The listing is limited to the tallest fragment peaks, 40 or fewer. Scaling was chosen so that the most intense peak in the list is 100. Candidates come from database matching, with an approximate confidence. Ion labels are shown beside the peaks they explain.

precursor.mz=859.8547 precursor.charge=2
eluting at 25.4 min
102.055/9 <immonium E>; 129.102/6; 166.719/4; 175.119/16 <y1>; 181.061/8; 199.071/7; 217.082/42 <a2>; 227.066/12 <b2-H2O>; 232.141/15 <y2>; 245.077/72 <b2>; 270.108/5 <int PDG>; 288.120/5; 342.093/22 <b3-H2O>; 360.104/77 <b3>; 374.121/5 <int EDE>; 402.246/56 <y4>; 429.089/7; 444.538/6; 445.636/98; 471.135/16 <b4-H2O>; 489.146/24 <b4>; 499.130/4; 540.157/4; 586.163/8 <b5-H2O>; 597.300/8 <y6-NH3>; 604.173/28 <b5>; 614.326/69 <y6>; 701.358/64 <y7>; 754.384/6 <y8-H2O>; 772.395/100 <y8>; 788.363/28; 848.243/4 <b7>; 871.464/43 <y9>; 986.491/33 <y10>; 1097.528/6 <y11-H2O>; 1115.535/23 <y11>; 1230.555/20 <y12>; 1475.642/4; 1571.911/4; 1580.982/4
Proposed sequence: DEDEDEDVASPDGLGR
Confidence: near certain, 99%
Competing matches: nothing close
PTMs: none; Monoisotopic mass: 1717.6915 Da; Error: +2.0 ppm; Matched intensity: 80%; Cleavages seen: 12 of 15; From protein: Zinc finger and BTB domain-containing protein 7A (ZBTB7A, O95365); Organism: Homo sapiens

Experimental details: Taxon: Homo sapiens. Conditions of this sample: clinical group: histologically normal; time: adult; material: adrenal gland; extract: basic reversed-phase peptide fractionation; method: basic reversed-phase fractionation, LTQ Orbitrap Velos; fraction: 14. The proteins were cleaved with trypsin. The fragmentation method was HCD.